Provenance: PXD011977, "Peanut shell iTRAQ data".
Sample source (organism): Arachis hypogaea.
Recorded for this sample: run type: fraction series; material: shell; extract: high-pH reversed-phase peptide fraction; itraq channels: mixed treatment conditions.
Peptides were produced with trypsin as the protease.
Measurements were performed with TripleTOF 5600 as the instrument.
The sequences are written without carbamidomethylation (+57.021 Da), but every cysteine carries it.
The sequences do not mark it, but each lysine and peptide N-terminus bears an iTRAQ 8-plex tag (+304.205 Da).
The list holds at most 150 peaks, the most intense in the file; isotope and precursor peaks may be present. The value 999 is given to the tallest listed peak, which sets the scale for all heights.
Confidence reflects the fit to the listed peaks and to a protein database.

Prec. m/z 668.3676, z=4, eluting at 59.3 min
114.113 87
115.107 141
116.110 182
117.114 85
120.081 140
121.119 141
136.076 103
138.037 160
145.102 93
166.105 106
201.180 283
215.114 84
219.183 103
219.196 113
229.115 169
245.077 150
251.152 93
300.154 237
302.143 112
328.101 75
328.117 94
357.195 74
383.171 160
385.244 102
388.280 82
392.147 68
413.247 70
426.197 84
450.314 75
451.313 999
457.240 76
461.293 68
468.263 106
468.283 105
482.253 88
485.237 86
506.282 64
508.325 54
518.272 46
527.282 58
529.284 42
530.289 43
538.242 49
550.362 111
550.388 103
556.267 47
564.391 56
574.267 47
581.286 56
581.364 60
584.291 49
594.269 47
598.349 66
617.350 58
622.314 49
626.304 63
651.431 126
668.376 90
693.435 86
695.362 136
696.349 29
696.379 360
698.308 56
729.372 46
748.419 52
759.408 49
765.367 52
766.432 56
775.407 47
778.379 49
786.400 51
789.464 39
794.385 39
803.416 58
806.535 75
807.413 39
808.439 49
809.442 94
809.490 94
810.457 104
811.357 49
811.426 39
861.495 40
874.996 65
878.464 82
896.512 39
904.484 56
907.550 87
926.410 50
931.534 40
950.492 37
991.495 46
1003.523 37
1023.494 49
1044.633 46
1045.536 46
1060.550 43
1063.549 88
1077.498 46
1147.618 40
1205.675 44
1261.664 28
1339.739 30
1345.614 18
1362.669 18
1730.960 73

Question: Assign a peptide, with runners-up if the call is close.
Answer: {"YLDLISDEFLLHTLELK": "99%"}

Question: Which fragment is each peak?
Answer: 451.313 y1 | 564.391 y2 | 693.435 y3 | 806.535 y4 | 907.550 y5 | 1044.633 y6 | 874.996 y12 2+ | 931.534 y13 2+ | 468.283 b1 | 581.364 b2 | 696.379 b3 | 809.490 b4 | 1730.960 y12-H2O | 668.376 precursor 4+ | 392.147 int DEF | 136.076 immonium Y | 114.113 tag reporter | 115.107 tag reporter | 116.110 tag reporter | 117.114 tag reporter | 121.119 tag reporter

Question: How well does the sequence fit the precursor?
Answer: Using the theoretical m/z of 668.3858, one obtains an error of -27.2 ppm.